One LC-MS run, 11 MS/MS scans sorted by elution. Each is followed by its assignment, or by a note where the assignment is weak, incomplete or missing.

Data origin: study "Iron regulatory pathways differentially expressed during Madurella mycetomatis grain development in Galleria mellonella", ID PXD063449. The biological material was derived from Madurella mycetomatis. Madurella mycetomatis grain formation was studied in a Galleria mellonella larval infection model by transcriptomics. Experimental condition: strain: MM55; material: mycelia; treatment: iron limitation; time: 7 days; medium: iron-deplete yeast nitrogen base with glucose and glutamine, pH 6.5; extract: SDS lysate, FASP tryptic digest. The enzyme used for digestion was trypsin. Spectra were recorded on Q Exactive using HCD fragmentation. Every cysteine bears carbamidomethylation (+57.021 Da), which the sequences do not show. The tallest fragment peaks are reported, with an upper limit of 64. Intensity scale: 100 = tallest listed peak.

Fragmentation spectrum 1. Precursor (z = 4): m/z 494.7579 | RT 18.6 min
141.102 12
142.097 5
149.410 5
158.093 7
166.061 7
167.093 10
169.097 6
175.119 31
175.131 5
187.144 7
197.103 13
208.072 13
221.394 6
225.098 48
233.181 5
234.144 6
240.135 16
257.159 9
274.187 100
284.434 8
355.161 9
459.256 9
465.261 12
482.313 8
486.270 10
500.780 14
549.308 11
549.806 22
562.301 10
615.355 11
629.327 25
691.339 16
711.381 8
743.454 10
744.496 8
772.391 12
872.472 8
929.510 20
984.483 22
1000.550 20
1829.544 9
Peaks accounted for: -
Candidate: no confident match

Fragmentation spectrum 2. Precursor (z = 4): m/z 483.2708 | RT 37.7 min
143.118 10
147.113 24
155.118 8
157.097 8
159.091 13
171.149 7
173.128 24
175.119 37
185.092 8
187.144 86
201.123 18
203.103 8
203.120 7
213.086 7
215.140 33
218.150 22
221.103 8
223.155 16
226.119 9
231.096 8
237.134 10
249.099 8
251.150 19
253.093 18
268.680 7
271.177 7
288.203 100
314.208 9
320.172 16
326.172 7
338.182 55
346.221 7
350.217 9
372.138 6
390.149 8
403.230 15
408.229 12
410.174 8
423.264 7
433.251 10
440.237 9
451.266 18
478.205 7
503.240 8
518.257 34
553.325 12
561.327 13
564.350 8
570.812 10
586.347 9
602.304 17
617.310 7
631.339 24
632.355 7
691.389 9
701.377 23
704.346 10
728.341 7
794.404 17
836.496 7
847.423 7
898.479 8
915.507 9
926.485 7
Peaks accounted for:
147.11  y1+
173.13  a2+
201.12  b2+
218.15  y2+
314.21  y3-NH3+
320.17  b3-H2O+
338.18  b3+
350.22  internal-VHI
433.25  b4-H2O+
451.27  b4+
561.33  y5+
564.35  b5+
Candidate: TVHILATTEQFKETIAK (prob. 95%)
Formula: C87H144N22O27
Source protein: Thioredoxin (MMYC01_201612, A0A175WBW5)
Residues: 2-18
Likely interfering peptide: TLVVIHHDPQYLDDIR [z=4] - y1+ 175.12, b2+ 215.14, y2+ 288.20, y3+ 403.23, y4+ 518.26, y5+ 631.34, y6+ 794.40, b8+ 915.51

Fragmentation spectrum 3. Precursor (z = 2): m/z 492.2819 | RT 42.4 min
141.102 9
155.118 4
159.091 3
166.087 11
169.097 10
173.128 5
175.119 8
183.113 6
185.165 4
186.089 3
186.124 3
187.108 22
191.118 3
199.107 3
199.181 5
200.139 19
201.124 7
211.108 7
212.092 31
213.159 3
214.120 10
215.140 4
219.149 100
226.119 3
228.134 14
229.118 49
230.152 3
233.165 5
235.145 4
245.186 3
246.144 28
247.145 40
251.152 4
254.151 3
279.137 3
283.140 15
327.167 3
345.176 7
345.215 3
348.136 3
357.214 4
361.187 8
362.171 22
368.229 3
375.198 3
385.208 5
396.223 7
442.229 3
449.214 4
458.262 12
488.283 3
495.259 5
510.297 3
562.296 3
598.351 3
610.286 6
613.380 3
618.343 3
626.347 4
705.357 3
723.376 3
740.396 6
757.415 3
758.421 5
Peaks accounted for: -
Candidate: unknown

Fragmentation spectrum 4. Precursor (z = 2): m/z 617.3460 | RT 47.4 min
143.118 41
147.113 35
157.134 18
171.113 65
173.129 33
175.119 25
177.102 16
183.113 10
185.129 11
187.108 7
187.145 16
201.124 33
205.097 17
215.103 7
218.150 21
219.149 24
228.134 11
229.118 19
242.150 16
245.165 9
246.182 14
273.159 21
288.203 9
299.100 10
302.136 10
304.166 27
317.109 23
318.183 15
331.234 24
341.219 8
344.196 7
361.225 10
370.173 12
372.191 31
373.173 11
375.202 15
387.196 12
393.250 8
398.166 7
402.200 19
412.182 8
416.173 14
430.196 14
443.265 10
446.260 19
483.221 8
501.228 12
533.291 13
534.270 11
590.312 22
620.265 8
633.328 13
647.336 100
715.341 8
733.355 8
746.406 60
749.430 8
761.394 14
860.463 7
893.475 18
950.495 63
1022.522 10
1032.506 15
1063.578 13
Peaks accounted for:
175.12  y1+
242.15  b2+
304.17  y2+
341.22  b3+
375.20  y3+
633.33  b5+
746.41  b6+
893.48  y7+
Candidate: QLVEYLIAER (prob. 75%); or something unlisted (prob. 25%)
Likely interfering peptide: SLGDVQVFPDR [z=2] - b2+ 201.12, b4+ 373.17, y4+ 534.27, y6+ 761.39, y7+ 860.46

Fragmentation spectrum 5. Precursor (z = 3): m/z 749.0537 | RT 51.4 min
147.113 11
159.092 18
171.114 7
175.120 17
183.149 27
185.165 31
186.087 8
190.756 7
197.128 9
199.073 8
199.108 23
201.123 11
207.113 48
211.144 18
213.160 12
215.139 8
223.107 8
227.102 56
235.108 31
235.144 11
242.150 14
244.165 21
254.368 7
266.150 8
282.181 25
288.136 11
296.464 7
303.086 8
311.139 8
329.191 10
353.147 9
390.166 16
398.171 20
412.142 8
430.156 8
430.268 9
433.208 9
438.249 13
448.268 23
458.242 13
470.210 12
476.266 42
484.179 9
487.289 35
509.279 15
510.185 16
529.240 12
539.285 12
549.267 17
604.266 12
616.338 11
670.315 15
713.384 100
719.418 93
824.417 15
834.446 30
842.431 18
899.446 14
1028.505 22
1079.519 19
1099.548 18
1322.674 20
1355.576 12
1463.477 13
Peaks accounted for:
147.11  y1+
185.17  a2+
213.16  b2+
242.15  internal-LAG
244.17  y2+
282.18  internal-PLA
390.17  internal-PEY
430.16  internal-QGDE
438.25  y4+
509.28  y5+
719.42  y7+
834.45  y8+
1322.67  y12+
Candidate: VIQGDEPLAPEYVDPLAGHPK (prob. 90%)
Formula: C102H157N25O32
Source protein: PhoD-like phosphatase domain-containing protein (MMYC01_200326, A0A175WHT3)
Residues: 773-793

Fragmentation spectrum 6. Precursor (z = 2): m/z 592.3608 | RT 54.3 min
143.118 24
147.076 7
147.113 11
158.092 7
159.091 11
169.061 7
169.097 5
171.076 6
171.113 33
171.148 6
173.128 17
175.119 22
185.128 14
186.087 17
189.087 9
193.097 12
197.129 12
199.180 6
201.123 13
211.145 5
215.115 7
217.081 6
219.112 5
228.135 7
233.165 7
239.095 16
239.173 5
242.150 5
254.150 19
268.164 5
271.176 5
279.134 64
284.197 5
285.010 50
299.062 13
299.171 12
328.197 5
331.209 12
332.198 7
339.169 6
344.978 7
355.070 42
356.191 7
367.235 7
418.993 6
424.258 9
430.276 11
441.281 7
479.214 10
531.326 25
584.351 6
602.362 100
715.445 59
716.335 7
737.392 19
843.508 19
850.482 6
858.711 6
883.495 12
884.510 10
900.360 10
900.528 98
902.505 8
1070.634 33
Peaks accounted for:
143.12  a2+
158.09  y1-NH3+
171.11  b2+
175.12  y1+
228.14  b3+
242.15  internal-GLA
271.18  y2-NH3+
299.17  internal-GGLA
328.20  y3-NH3+
584.35  y5-H2O+
602.36  y5+
715.45  y6+
843.51  y8+
1070.63  y11+
Candidate: LGGLAGLEKGLR (prob. 75%); or LGGLAGIEKGLR (prob. 15%)
Mass alone cannot separate the I and L versions.

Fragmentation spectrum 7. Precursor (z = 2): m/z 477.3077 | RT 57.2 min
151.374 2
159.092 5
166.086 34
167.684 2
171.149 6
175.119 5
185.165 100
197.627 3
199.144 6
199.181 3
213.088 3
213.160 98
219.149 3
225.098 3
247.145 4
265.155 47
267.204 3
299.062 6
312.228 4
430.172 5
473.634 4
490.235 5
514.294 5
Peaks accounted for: -
Candidate: unknown

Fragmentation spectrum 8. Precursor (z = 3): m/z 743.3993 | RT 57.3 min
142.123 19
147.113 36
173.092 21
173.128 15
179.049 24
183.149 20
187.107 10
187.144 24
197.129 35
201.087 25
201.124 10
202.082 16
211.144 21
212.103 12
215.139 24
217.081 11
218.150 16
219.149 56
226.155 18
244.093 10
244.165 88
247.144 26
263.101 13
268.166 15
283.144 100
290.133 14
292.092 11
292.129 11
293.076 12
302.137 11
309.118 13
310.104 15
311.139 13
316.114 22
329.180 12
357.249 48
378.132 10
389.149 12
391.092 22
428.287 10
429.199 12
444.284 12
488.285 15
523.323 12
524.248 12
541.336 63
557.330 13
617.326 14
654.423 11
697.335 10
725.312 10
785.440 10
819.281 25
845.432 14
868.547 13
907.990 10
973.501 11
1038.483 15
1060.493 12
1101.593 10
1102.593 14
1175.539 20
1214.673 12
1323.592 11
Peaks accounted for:
147.11  y1+
187.14  a2+
197.13  b2-H2O+
201.12  y2-NH3+
215.14  b2+
218.15  y2+
268.17  b3-H2O+
329.18  y3-NH3+
488.29  y5+
617.33  y6+
845.43  y8+
973.50  y9+
1101.59  y10+
1214.67  y11+
Candidate: LTAELETANALKQDLEAAQAK (prob. 90%)
Formula: C95H162N26O35
Source protein: Uncharacterized protein (MMYC01_209311, A0A175VU27)
Residues: 782-802

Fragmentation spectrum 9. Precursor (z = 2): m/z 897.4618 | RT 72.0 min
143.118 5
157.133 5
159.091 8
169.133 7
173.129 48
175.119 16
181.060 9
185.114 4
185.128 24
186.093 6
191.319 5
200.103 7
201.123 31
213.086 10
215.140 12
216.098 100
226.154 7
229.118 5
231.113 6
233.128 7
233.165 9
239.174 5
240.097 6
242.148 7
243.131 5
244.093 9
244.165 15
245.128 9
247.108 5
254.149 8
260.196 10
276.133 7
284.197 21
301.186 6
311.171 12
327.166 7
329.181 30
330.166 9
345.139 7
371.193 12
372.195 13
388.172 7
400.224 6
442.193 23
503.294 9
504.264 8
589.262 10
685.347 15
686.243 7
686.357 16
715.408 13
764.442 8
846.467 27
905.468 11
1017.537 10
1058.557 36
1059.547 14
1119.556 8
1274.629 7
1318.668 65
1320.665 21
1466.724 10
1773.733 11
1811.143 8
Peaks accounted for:
175.12  y1+
216.10  b2+
301.19  a3+
311.17  b3-H2O+
329.18  b3+
330.17  internal-DLT
503.29  y4+
846.47  y7+
1058.56  y9+
1318.67  y11+
Candidate: TNIFPYPDLTESLQR (prob. 85%); or something unlisted (prob. 15%)
Formula: C81H124N20O26
Source protein: DUF7924 domain-containing protein (MMYC01_206328, A0A175W0L3)
Residues: 296-310

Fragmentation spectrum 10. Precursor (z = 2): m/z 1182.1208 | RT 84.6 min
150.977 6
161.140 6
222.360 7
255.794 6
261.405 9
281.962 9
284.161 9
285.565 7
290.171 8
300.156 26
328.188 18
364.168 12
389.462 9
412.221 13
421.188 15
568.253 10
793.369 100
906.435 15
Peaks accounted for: -
Candidate: none found

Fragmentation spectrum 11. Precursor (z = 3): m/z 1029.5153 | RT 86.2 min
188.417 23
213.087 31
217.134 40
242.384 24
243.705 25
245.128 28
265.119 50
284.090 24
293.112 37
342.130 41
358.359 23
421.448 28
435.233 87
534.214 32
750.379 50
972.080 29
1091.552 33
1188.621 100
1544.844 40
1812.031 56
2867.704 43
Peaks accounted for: -
Candidate: no peptide assigned